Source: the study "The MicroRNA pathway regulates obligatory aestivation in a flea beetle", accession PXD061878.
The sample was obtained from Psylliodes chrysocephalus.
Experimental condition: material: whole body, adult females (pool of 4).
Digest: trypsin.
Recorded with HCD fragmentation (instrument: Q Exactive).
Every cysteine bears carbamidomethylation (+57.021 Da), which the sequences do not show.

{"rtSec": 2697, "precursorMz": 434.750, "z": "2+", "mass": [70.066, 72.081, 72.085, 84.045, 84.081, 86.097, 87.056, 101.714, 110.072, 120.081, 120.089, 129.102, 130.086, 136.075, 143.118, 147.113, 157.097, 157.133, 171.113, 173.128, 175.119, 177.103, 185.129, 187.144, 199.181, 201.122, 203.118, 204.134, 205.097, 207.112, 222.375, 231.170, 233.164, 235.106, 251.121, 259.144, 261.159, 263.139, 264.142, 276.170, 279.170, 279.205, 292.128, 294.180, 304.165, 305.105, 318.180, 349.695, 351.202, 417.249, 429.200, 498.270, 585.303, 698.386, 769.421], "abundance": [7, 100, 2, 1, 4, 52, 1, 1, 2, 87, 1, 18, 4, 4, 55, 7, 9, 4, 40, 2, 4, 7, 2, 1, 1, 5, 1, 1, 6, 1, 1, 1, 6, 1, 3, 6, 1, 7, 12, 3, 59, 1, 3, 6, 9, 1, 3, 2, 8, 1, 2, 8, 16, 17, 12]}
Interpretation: VALSFGFK (secure)
PTMs: none | Monoisotopic mass: 867.4854 Da | Share of listed intensity explained: 75% | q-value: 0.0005 | Organism: Psylliodes chrysocephalus
Interpreted peaks: immonium V at 72.081 | immonium F at 120.081 | a2 at 143.118 | immonium L/I at 86.097 | b2 at 171.113 | y1-H2O at 129.102 | y6 at 698.386 | y5 at 585.303 | y7 at 769.421 | y3 at 351.202 | y4 at 498.270 | y1 at 147.113 | internal FG-CO at 177.103 | y2 at 294.180 | internal FG at 205.097 | internal LS at 201.122 | internal AL-CO at 157.133 | immonium K-NH3 at 84.081 | y1-NH3 at 130.086 | y2-H2O at 276.170 | internal SFG at 292.128 | internal LS-CO at 173.128 | y6(2+) at 349.695 | internal AL at 185.129 | internal SF at 235.106 | internal SF-CO at 207.112